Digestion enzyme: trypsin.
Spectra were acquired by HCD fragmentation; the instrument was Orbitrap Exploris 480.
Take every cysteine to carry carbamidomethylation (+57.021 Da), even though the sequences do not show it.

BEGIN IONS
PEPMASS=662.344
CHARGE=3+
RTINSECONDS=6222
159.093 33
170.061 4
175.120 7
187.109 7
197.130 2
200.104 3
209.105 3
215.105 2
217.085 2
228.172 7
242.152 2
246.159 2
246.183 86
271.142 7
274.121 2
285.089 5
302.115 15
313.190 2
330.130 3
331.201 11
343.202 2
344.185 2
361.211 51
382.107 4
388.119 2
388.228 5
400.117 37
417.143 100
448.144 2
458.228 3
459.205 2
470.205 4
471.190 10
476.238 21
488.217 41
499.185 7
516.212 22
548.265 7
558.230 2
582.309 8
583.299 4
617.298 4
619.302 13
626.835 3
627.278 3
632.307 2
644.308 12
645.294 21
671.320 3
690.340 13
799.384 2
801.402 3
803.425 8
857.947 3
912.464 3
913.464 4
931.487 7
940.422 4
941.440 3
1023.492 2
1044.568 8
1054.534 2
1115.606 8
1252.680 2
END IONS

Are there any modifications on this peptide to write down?
No modification to report.

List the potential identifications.
- AAQLDYAHALQLAACAAAR: 0.99

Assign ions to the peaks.
| m/z | ion |
|---|---|
| 175.120 | y1 |
| 246.159 | y2 |
| 271.142 | b3 |
| 313.190 | internal AQL |
| 388.228 | y4 |
| 548.265 | y5 |
| 619.302 | y6 |
| 626.835 | y12^2 |
| 644.308 | b6-H2O |
| 645.294 | b6-NH3 |
| 690.340 | y7 |
| 801.402 | y15^2 |
| 803.425 | y8 |
| 857.947 | y16^2 |
| 913.464 | y17-NH3^2 |
| 931.487 | y9 |
| 1044.568 | y10 |
| 1054.534 | b10 |
| 1115.606 | y11 |
| 1252.680 | y12 |

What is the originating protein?
Uncharacterized protein (A0A8R2C9S3), residues 763 to 781 (other genes whose proteins hold it: 2).

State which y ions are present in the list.
y1, y2, y4, y5, y6, y7, y8, y9, y10, y11, y12, y15 and y16.

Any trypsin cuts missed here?
Missed cleavages: none.